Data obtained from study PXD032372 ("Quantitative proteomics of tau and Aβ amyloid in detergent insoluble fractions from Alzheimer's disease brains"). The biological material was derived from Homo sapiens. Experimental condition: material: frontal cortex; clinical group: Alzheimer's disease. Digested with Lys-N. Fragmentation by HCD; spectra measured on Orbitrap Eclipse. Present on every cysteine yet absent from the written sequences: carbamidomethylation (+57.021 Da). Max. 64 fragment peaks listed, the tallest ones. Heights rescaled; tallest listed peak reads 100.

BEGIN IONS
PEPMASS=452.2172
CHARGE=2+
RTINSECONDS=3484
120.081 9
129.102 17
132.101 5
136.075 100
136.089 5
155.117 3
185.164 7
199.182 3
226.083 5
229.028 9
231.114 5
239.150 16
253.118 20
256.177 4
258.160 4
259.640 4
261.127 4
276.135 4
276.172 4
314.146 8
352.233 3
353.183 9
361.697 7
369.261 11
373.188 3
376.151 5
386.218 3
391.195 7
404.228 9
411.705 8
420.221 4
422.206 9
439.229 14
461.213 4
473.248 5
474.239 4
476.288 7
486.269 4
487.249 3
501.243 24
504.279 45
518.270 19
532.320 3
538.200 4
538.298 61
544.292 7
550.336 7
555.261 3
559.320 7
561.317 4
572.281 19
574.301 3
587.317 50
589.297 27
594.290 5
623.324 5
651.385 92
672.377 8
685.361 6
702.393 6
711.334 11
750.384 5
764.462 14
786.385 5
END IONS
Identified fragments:
| m/z | ion |
|---|---|
| 136.075 | Imm-Y |
| 587.317 | b5-CH4SO |
| 504.279 | b4 |
| 253.118 | y2 |
| 711.334 | y6-CH4SO |
| 120.081 | Imm-F |
| 476.288 | a4 |
| 391.195 | b3 |
| 750.384 | b6-CH4SO |
| 376.151 | DLM(ox) internal |
| 258.160 | b2-H2O |
| 420.221 | precursor-CH4SO++ |
| 486.269 | b4-H2O |
| 276.172 | b2 |
| 373.188 | b3-H2O |
| 487.249 | b4-NH3 |
Suggested sequence: KFDLM(ox)YA - 90%
Mods: oxidation on M5 | Elemental formula: C42H62N8O12S | Monoisotopic mass: 902.4208 Da | Mass error: -1.0 ppm | Matched intensity: 35% | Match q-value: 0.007 | Precursor neutral mass: 902.420 Da | Stretches of unproven order: K1-F2, Y6-A7
Probable second peptide in the scan: KFQNALLVRYT (3+, m/z 451.59): b3 404.228, y3 439.229, b4 518.270, y4 538.298, y5 651.385, b6 702.393, y6 764.462